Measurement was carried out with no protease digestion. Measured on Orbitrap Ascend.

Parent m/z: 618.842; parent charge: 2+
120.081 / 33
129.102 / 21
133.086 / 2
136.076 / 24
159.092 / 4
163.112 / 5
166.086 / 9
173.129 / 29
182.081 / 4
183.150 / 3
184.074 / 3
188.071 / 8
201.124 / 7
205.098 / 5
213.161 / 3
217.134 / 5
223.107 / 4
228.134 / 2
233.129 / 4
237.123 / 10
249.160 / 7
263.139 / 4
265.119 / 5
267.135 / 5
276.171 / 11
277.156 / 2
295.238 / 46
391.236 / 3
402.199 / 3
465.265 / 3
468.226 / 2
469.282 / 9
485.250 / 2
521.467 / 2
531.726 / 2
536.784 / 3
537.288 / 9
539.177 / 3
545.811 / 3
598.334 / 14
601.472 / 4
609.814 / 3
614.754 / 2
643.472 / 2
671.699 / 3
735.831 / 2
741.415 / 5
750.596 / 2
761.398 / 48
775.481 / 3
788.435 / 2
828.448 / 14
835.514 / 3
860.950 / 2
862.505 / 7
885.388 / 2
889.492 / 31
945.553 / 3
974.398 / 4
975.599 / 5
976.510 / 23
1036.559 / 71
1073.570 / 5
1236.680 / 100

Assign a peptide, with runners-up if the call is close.
SIFKYLRYF
ID confidence: secure

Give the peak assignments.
{"1236.680": "p", "1036.559": "y7", "761.398": "y5", "120.081": "Imm-F", "889.492": "y6", "173.129": "a2", "136.076": "Imm-Y", "598.334": "y4", "276.171": "internal FK", "166.086": "y1", "201.124": "b2", "249.160": "internal YL-28", "485.250": "y3", "277.156": "internal YL", "468.226": "y3-17"}

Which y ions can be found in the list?
y1, y3, y4, y5, y6 and y7.

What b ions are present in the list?
b2.